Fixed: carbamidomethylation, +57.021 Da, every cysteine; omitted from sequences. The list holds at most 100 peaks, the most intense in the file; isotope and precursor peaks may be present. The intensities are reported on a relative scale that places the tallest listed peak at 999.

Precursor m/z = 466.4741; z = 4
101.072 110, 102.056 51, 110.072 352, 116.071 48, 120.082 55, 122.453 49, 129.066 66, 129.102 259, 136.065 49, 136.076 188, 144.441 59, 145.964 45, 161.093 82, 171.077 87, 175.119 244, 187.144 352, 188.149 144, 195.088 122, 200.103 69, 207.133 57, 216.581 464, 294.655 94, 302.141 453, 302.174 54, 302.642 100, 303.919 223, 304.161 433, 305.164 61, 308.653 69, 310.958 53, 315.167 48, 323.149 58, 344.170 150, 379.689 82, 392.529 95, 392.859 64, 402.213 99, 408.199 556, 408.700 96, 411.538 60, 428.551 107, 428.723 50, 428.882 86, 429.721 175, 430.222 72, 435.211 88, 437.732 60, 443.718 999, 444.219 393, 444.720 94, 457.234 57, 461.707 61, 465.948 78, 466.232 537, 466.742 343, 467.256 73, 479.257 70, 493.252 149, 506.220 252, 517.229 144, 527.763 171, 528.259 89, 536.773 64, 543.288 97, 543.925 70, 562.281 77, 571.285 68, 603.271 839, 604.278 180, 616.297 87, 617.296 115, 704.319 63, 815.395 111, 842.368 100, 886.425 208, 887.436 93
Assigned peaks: 175.119: y1, 304.161: y2, 506.220: y4, 603.271: y5, 302.141: y5(2+), 704.319: y6, 195.088: b2, 323.149: b3, 517.229: b5, 616.297: b6, 308.653: b6(2+), 344.170: b7(2+), 379.689: b8(2+), 815.395: b9, 408.199: b9(2+), 886.425: b10, 443.718: b10(2+), 493.252: b11(2+), 536.773: b12(2+), 527.763: b12-H2O(2+), 571.285: b13-H2O(2+), 129.066: AG internal, 200.103: AAG internal, 315.167: GAVS internal, 101.072: imm. Q, 102.056: imm. E, 110.072: imm. H, 302.642: y5(2+) 13C, 305.164: y2 13C, 408.700: b9(2+) 13C, 444.219: b10(2+) 13C, 444.720: b10(2+) 13C2, 604.278: y5 13C, 887.436: b10 13C
Putative peptide: GHQGHVAAGAVSSTPSN(deam)ER
Estimated confidence: 99%
PTMs: deamidation on N17 | Theoretical neutral mass: 1861.8667 Da | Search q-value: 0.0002 | From protein: Synemin (Synm, Q70IV5) | Position in protein: 475-493 | Taxon: Mus musculus | Precursor neutral mass: 1861.867 Da | Stretches of unproven order: G1-H2, G4-H5, S16-N17

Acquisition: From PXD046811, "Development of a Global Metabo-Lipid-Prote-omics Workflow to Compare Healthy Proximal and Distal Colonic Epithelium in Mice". In terms of species, the sample is from Mus musculus. Recorded for this sample: genotype: wild type; health: healthy. Enzymatic digestion was performed using trypsin. Tandem mass spectra were obtained on Q Exactive HF-X by means of HCD fragmentation.